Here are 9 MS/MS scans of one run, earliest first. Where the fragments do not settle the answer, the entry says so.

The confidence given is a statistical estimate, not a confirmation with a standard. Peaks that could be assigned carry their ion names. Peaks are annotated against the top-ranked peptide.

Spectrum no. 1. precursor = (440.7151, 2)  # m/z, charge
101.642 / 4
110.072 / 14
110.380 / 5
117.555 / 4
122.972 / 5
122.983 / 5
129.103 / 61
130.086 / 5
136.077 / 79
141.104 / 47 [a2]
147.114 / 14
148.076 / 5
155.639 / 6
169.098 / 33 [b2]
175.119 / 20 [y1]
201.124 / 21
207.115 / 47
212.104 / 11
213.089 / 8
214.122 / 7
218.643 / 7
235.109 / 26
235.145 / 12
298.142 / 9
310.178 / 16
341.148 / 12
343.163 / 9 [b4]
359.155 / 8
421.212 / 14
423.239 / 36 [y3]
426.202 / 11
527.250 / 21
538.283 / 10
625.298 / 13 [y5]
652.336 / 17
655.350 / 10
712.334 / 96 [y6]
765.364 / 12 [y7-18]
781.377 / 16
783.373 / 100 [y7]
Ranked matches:
1. PASSDFTR: firm, 99%
Elemental formula: C37H57N11O14 | Calculated monoisotopic mass: 879.4086 Da | Precursor mass error: +7.9 ppm | Intensity explained: 43% | Organism: Homo sapiens | Observed mass: 879.416 Da

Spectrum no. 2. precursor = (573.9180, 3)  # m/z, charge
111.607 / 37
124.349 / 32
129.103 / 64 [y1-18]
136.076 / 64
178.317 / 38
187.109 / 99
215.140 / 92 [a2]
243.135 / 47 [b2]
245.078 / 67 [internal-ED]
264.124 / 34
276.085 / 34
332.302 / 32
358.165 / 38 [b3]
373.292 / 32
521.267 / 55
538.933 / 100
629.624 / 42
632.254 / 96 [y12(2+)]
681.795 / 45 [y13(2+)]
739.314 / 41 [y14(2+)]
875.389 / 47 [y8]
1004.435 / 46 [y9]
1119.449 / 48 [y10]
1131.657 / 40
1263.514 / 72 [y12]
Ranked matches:
1. IEDVGSDEEDDSGKD(-18.01)K: speculative, 10%
2. IEDVGSDEED(-18.01)DSGKDK: speculative, 10%
3. IEDVGSDEEDD(-18.01)SGKDK: speculative, 10%
Observed mass: 1718.732 Da

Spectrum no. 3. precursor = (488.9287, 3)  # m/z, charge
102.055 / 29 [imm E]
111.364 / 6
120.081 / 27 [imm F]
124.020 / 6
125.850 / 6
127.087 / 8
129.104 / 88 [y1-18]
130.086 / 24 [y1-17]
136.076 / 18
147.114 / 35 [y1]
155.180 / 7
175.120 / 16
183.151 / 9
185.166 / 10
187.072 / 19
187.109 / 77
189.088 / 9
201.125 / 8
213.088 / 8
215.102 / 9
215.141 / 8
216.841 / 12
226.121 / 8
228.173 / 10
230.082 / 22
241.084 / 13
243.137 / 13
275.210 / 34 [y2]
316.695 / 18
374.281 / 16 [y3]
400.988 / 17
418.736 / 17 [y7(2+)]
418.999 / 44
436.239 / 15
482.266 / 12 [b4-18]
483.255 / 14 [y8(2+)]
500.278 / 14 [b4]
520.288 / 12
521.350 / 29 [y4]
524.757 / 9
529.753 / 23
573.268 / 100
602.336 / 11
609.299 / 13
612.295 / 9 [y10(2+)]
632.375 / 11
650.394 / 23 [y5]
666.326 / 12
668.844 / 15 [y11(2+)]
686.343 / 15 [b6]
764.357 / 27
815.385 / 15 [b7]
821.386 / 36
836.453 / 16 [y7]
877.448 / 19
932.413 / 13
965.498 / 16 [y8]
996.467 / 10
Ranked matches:
1. KLEEEGEQ(+0.98)FVKK: firm, 99%
Elemental formula: C65H105N15O23 | Calculated monoisotopic mass: 1463.7508 Da | Precursor mass error: +9.2 ppm | Intensity explained: 39% | Organism: Homo sapiens | Observed mass: 1463.764 Da

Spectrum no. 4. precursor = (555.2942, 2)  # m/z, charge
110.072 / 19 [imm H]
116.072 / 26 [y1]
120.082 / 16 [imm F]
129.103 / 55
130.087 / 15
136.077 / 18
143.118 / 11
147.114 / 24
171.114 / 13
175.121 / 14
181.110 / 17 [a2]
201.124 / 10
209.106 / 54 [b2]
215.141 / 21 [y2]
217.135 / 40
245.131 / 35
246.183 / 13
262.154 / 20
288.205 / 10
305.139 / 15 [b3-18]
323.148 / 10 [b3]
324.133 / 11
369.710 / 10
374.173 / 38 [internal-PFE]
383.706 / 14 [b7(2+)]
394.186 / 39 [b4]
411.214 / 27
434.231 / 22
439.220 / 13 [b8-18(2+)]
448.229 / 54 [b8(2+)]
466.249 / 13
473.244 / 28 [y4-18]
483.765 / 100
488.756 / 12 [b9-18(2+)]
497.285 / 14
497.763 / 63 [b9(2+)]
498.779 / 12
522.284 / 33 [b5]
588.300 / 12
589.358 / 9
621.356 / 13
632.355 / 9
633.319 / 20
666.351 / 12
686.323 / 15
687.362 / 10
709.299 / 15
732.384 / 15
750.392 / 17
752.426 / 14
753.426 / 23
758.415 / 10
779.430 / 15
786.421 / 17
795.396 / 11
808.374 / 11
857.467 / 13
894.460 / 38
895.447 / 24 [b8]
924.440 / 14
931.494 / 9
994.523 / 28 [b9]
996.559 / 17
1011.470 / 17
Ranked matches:
1. HANAKPFEVP: firm, 99%
Elemental formula: C51H76N14O14 | Calculated monoisotopic mass: 1108.5665 Da | Precursor mass error: +6.6 ppm | Intensity explained: 38% | Organism: Homo sapiens | Observed mass: 1108.574 Da

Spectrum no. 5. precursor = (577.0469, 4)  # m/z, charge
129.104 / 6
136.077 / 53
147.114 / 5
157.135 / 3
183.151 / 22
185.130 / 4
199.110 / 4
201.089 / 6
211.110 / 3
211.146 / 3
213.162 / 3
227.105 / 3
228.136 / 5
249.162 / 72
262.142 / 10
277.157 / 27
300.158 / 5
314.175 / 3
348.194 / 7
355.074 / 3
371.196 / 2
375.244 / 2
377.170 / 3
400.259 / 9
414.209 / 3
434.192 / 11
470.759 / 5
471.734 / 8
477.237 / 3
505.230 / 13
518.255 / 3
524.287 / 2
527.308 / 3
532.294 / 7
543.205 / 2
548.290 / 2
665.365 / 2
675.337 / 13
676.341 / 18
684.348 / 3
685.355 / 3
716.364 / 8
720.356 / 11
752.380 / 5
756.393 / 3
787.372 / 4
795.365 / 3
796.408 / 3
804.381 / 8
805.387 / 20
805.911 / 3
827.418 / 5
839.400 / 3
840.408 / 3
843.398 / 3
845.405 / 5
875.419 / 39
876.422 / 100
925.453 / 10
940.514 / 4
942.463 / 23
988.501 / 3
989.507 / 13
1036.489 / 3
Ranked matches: not identified
Observed mass: 2304.158 Da

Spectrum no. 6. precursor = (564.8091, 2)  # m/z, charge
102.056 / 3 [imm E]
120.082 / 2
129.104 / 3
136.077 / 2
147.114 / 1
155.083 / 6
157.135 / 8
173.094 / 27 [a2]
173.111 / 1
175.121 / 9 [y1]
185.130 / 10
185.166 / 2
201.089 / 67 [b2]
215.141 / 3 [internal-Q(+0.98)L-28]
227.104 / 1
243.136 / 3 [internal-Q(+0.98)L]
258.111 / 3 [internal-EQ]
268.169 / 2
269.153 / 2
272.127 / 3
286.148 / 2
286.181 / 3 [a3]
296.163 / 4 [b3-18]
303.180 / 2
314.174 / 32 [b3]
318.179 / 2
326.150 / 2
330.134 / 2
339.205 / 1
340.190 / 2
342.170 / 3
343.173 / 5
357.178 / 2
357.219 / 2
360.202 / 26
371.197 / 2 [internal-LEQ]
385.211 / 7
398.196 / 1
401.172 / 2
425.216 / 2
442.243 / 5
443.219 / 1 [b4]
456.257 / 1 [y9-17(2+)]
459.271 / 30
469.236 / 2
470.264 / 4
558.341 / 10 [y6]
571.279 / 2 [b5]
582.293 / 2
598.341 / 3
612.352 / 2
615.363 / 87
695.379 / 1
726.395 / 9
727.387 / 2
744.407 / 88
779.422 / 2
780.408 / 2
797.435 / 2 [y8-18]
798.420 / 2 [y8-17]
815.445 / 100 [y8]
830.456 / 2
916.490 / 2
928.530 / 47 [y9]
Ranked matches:
1. AQ(+0.98)LEQGGVGIR: firm, 98%
Elemental formula: C47H81N15O17 | Calculated monoisotopic mass: 1127.5935 Da | Precursor mass error: +9.0 ppm | Intensity explained: 48% | Organism: Homo sapiens | Observed mass: 1127.604 Da

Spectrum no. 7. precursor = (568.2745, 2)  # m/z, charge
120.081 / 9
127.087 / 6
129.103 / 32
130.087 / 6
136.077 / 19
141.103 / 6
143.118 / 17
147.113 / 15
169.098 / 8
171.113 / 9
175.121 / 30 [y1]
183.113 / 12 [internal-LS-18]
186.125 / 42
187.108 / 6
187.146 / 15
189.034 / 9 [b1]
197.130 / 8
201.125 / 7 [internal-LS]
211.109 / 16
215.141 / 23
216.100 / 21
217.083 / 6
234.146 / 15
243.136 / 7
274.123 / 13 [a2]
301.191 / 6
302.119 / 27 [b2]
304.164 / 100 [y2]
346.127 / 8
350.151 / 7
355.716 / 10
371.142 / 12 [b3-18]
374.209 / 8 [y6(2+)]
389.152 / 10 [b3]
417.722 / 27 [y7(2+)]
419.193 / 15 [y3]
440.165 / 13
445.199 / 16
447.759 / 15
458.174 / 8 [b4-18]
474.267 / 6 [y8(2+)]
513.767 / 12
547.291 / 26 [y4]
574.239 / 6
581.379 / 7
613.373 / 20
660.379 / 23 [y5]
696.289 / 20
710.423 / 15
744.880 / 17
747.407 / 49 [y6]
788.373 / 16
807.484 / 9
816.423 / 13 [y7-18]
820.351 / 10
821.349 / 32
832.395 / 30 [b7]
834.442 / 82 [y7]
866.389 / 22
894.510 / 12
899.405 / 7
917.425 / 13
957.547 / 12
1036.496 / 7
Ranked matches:
1. (+27.99)-C(+57.02)LSSLKDER: good, 90%
Elemental formula: C45H78N14O18S | Calculated monoisotopic mass: 1134.5339 Da | Precursor mass error: +0.5 ppm | Intensity explained: 46% | Organism: Homo sapiens | Observed mass: 1134.534 Da

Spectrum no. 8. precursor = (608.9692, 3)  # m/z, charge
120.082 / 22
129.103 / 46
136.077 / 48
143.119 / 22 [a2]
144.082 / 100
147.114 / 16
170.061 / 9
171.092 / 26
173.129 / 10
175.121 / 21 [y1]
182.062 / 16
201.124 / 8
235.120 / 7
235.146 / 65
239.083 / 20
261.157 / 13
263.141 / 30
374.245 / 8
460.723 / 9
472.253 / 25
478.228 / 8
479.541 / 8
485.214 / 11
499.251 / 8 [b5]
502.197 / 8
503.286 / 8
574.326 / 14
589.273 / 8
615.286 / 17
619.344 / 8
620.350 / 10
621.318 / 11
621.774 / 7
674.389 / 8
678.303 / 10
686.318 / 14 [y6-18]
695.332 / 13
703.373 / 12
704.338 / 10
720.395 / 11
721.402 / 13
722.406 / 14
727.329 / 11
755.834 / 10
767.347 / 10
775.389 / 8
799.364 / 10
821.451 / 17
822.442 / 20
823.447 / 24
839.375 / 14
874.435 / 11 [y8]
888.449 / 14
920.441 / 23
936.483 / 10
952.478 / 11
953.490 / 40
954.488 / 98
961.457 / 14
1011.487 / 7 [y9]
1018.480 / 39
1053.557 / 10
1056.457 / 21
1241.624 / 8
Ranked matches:
1. GIEQAVQ(+0.98)SHAVAEEEAR: speculative, 20%
2. GIEQAVQSHAVAEEEAR picked at isotope +1: speculative, 10%
Observed mass: 1823.886 Da

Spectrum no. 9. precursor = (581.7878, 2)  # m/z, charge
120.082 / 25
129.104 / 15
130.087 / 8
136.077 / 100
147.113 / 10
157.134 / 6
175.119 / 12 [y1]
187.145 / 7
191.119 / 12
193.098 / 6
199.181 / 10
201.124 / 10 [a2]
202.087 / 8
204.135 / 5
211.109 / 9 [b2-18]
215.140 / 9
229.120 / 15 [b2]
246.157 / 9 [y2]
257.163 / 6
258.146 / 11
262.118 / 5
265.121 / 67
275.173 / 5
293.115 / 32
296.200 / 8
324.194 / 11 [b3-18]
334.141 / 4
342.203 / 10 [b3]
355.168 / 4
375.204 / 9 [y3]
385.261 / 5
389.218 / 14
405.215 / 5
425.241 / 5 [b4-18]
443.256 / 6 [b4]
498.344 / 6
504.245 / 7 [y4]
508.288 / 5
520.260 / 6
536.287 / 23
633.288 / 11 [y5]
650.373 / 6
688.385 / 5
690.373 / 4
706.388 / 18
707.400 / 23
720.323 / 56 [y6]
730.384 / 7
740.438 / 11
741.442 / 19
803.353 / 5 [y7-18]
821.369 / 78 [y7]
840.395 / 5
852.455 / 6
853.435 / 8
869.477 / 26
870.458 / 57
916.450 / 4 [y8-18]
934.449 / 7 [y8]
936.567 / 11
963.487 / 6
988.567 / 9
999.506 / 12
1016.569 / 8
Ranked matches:
1. (+27.99)-VTLTSEEEAR: good, 85%
Elemental formula: C47H79N13O21 | Calculated monoisotopic mass: 1161.5513 Da | Precursor mass error: +8.3 ppm | Intensity explained: 28% | Organism: Homo sapiens | Observed mass: 1161.561 Da

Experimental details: The material is from Homo sapiens. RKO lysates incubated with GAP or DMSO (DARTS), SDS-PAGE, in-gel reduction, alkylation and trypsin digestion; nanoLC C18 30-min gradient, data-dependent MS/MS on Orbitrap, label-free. The enzyme used for digestion was trypsin. Mass spectrometer: Orbitrap Fusion Lumos. Fragmentation method: HCD.